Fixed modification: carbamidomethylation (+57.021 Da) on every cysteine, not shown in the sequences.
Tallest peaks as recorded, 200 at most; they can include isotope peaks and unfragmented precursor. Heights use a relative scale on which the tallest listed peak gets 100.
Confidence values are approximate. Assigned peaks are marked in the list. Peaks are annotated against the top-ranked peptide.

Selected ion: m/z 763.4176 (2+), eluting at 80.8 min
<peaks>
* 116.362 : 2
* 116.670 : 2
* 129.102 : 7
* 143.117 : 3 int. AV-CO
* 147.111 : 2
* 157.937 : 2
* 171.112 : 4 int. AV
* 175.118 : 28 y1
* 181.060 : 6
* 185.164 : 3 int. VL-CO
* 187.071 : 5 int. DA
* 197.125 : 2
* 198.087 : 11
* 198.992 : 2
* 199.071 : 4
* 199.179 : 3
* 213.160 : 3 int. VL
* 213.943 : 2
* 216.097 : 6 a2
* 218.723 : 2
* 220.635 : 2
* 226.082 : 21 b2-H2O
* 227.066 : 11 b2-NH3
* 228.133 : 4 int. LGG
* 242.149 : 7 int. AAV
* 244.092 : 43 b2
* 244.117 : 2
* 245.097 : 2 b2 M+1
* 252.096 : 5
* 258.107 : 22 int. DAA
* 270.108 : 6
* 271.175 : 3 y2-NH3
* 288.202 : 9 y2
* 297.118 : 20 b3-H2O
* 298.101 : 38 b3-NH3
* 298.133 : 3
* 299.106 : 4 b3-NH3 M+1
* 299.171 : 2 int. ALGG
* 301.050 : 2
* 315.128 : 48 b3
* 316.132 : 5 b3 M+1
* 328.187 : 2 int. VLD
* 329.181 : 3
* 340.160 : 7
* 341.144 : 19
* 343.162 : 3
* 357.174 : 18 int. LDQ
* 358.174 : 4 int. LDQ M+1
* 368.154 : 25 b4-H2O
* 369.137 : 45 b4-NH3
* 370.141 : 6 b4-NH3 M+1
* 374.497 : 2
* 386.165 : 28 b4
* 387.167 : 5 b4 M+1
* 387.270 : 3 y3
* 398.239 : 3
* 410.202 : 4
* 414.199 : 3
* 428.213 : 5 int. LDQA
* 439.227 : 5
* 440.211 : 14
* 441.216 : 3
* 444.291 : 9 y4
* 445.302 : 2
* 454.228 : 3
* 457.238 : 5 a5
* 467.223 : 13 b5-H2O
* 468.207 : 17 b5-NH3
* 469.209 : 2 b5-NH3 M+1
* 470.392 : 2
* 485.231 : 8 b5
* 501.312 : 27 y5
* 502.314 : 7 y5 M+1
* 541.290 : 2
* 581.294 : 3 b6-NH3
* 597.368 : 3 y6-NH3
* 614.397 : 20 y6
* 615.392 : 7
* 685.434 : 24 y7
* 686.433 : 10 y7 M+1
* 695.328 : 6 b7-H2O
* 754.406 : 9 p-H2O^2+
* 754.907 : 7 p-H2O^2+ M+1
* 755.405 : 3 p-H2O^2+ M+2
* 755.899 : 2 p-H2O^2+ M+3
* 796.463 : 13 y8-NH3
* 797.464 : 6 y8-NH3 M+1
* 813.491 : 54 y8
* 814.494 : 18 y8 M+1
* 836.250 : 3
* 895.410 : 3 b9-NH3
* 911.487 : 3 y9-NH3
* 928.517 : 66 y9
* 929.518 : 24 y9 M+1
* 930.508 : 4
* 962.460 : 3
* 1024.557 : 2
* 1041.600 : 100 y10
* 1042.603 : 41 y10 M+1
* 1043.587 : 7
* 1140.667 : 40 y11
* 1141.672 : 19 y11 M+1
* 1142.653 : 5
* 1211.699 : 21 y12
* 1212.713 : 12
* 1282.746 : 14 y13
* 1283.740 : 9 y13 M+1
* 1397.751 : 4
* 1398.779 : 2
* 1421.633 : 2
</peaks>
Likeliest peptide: QDAAVLDQALGGVLR
Probability correct: 99%
Next best: none in contention
Modified residues: none
Formula: C65H112N20O22
Calculated monoisotopic mass: 1524.8260 Da
Precursor error: -3.5 ppm
Share of listed intensity explained: 84%
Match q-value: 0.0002
Protein's organism: Nitrospira moscoviensis
Residues the ladder does not order: Q1-D2

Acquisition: Organism of origin: Nitrospira moscoviensis. Conditions of this sample: run type: fraction series; strain: M-1; genome: NZ_CP011801.1; material: cells; medium: NOB mineral salts medium with nitrite; setting: membrane bioreactor, steady state; extract: soluble protein fraction, high pH reversed-phase fractionated; fraction: high pH fraction 5. The proteins were cleaved with trypsin. MS instrument: Q Exactive.